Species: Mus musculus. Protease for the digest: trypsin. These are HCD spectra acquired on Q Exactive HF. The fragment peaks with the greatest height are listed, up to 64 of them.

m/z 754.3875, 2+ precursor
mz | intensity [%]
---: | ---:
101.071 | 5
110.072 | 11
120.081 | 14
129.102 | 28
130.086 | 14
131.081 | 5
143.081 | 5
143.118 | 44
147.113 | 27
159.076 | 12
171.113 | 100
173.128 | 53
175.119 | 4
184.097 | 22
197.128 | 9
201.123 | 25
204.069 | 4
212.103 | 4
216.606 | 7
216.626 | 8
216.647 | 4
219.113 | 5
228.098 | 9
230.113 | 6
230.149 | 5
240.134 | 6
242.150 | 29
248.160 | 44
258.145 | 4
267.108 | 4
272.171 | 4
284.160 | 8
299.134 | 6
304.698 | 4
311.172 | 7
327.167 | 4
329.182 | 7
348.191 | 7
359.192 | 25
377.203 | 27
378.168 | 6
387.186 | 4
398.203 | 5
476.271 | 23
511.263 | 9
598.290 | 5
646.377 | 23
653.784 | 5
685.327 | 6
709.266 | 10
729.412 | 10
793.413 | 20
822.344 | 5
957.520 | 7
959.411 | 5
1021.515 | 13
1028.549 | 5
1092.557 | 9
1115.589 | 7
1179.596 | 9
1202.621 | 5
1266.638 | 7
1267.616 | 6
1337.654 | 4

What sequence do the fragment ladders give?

Since the precursor at m/z 754.3875 has charge 2+, its neutral mass is 1506.760 Da.

Take water plus a proton (19.018) as the start and read the y series from the C-terminus:
y1 147.113: +128.095 = K
y2 248.160: +101.047 = T
y3 377.203: +129.043 = E
y4 476.271: +99.068 = V
y6 646.377: +170.106 = perhaps A + V, or G + L/I (order unknown)
y7 793.413: +147.036 = M(+15.99)
y? 1021.515: +228.102 = perhaps D + L/I, or E + V, or M + P, or N + N (order unknown)
y? 1092.557: +71.042 = A
y? 1179.596: +87.039 = S
y? 1337.654: +158.058 = perhaps A + S, or G + T (order unknown)
Intact peptide (MH+) less the final y ion: 170.11 = perhaps A + V, or G + L/I (order unknown)

b series read N-terminus first; origin at a proton (1.007):
b2 171.113: +170.106 = perhaps A + V, or G + L/I (order unknown)
b3 242.150: +71.037 = A
b4 329.182: +87.032 = S

So far the sequence reads [170.106]ASSA[228.102]M(+15.99)[170.106]VETK, with masses in place of the unread parts.

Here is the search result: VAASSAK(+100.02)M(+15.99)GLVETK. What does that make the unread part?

Gap 170.106 -> VA (170.106)
Gap 228.102 -> K(+100.02) (228.111)
Gap 170.106 -> GL (170.106)
The whole peptide comes to 1506.760 Da, against 1506.760 measured.

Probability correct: 0.99
Peak labels:
mz,ion
147.113,y1
248.160,y2
377.203,y3
476.271,y4
646.377,y6
793.413,y7
1021.515,y8
511.263,y8++
1092.557,y9
1179.596,y10
1337.654,y12
171.113,b2
242.150,b3
329.182,b4
129.102,y1-H2O
130.086,y1-NH3
230.149,y2-H2O
359.192,y3-H2O
729.412,y7-CH4SO
957.520,y8-CH4SO
1115.589,y10-CH4SO
1202.621,y11-CH4SO
311.172,b4-H2O
398.203,b5-H2O
143.118,a2
131.081,internal-AS-CO
143.081,internal-AA
159.076,internal-AS
212.103,internal-AAS-H2O
230.113,internal-AAS
387.186,internal-SAK(+100.02)